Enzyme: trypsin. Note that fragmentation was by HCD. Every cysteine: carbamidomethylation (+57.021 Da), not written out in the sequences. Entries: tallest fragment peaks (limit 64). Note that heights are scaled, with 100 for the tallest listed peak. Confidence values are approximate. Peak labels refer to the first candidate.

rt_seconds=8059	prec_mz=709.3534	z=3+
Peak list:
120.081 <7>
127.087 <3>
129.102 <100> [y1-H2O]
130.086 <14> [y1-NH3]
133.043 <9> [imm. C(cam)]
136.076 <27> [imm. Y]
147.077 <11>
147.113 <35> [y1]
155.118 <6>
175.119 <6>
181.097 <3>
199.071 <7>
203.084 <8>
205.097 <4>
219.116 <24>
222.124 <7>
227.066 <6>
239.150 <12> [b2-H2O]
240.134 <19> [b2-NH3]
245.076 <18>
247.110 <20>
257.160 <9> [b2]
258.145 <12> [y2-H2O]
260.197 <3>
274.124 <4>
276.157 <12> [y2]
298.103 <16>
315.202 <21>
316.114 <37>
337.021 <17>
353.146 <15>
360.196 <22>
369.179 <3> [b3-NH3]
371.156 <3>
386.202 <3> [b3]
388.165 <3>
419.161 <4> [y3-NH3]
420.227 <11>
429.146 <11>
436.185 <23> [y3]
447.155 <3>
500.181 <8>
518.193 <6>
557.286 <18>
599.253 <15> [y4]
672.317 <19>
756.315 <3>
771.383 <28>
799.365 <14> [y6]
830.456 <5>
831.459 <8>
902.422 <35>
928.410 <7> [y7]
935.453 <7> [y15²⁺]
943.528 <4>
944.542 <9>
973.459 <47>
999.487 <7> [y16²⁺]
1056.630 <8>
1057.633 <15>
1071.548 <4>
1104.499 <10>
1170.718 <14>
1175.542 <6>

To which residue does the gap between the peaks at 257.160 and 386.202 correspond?
The separation is 129.042, consistent with glutamate (E) at residue mass 129.043.

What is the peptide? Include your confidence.
KQEVLSRDEIESLYCEK, 99%
Probable co-eluting peptide: M(ox)VILLCNLKPAK (2+, m/z 708.41): b2 247.110, y3 315.202, b3 360.196, y7 830.456, y9 1056.630